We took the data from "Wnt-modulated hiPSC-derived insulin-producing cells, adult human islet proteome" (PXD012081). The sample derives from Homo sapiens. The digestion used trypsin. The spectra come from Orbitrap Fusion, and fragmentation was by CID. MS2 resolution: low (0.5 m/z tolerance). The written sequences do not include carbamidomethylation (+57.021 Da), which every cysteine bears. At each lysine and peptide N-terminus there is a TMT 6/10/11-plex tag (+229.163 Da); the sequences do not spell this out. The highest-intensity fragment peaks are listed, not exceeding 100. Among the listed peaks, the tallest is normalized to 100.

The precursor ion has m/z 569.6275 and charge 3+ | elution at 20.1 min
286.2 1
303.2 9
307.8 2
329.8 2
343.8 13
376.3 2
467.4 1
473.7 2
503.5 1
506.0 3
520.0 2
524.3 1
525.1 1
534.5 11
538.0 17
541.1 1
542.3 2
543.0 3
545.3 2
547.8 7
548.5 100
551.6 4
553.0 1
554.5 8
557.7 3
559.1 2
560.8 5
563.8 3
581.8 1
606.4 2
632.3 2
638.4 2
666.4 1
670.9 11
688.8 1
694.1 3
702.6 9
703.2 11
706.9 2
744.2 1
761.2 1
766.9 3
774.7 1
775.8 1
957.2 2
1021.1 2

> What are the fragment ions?
y2 303.2
b4 2+ 343.8
b7 2+ 538.0
precursor-H2O 3+ 563.8
y5 632.3
b9 2+ 638.4
b10-H2O 2+ 694.1
b10 2+ 703.2
b11 2+ 766.9

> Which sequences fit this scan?
RQGDLM[Oxidation]ESLEQR (confidence 99%)

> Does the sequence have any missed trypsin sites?
1, after R1.